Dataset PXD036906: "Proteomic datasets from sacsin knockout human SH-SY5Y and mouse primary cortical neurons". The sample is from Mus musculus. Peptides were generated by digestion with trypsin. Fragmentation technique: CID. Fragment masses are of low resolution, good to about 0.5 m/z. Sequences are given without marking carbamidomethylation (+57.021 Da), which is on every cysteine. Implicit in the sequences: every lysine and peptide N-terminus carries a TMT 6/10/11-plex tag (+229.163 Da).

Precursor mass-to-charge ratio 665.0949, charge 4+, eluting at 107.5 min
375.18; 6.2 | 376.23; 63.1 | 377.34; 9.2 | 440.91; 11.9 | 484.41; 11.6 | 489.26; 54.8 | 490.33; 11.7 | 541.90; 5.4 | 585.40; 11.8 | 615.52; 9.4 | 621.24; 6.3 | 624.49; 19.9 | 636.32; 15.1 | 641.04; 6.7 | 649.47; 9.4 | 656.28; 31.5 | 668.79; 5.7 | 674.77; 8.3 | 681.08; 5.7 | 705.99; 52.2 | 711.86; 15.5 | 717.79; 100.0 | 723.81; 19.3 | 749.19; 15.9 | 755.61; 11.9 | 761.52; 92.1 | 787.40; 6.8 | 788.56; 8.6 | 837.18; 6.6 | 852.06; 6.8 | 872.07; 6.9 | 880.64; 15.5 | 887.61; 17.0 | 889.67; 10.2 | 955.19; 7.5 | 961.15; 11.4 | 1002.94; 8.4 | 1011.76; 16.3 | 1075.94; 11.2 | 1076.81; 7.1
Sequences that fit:
1. DLYQMSDSQLYEAFTFLK, confident
Modifications: only the fixed ones | Formula: C117[13C]8H187N23[15N]2O36S | Calculated monoisotopic mass: 2656.3500 Da | Precursor error: +0.2 ppm | Intensity explained: 52% | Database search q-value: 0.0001 | From protein: Dihydropyrimidinase-related protein 1 (Crmp1, P97427) | Protein positions: 172-189 | Protein's organism: Mus musculus | Residues the ladder does not order: D1-Y3
Identified fragments:
375.18; 6.2 [b4²⁺] | 376.23; 63.1 [y1] | 377.34; 9.2 [y1 13C] | 440.91; 11.9 [?] | 484.41; 11.6 [b6²⁺] | 489.26; 54.8 [y2] | 490.33; 11.7 [y2 13C] | 541.90; 5.4 [?] | 585.40; 11.8 [b8²⁺] | 615.52; 9.4 [?] | 621.24; 6.3 [b3] | 624.49; 19.9 [y8²⁺] | 636.32; 15.1 [y3] | 641.04; 6.7 [?] | 649.47; 9.4 [b9²⁺] | 656.28; 31.5 [?] | 668.79; 5.7 [?] | 674.77; 8.3 [?] | 681.08; 5.7 [y9²⁺] | 705.99; 52.2 [b10²⁺] | 711.86; 15.5 [?] | 717.79; 100.0 [?] | 723.81; 19.3 [?] | 749.19; 15.9 [b4] | 755.61; 11.9 [?] | 761.52; 92.1 [?] | 787.40; 6.8 [b11²⁺] | 788.56; 8.6 [y11²⁺] | 837.18; 6.6 [?] | 852.06; 6.8 [b12²⁺] | 872.07; 6.9 [?] | 880.64; 15.5 [?] | 887.61; 17.0 [b13²⁺] | 889.67; 10.2 [y13²⁺] | 955.19; 7.5 [y14²⁺] | 961.15; 11.4 [b14²⁺] | 1002.94; 8.4 [?] | 1011.76; 16.3 [b15²⁺] | 1075.94; 11.2 [b16-H2O²⁺] | 1076.81; 7.1 [?]